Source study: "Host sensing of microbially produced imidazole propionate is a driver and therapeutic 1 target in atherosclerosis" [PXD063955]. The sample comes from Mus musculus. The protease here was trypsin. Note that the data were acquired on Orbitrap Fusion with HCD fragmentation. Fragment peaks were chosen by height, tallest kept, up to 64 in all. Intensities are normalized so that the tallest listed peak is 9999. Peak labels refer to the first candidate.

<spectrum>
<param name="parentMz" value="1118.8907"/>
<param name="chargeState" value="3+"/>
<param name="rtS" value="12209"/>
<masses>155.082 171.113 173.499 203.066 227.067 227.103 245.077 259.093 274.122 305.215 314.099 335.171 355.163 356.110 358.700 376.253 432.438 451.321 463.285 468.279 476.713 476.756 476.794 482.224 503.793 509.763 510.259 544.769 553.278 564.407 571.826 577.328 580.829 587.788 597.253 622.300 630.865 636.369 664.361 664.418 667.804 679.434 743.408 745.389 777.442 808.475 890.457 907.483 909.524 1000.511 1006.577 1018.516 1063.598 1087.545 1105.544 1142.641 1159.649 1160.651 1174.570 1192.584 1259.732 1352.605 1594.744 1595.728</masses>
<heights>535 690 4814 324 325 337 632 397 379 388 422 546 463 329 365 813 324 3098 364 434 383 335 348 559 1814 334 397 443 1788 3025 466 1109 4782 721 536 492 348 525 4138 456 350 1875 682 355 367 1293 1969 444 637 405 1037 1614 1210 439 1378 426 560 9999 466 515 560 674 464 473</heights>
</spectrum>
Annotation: y1 451.321; y2 564.407; y3 679.434; y4 808.475; y5 909.524; y6 1006.577; y6^2 503.793; y7 1063.598; y8 1160.651; y8^2 580.829; b1 376.253; b2 463.285; b3 577.328; b4 664.361; b6 890.457; b7 1018.516; b8 1105.544; b9 1192.584; b10 1352.605; b12 1594.744; y8-18 1142.641; y8-18^2 571.826; b5-18 743.408; b7-18 1000.511; b8-18 1087.545; b9-18 1174.570; a4 636.369; PG internal 155.082; GL internal 171.113; DS internal 203.066; ED-18 internal 227.067; PE internal 227.103; ED internal 245.077; C(cam)L internal 274.122; PEQ internal 355.163; PGPTE internal 482.224; PGPTED internal 597.253; whole tag 305.215
ID: (tmtpro)-ASNSPEQSSC(cam)LEGLDSEVPGPTEDLK(tmtpro)
Confidence: 0.99
PTMs: a TMTpro tag on the N-terminus, carbamidomethylation on C10 and a TMTpro tag on K26
Monoisotopic mass: 3353.6430 Da
Error: +2.2 ppm
Observed mass: 3353.650 Da
Residues whose order the peaks leave open: P5-E6, L11-E12, G13-V18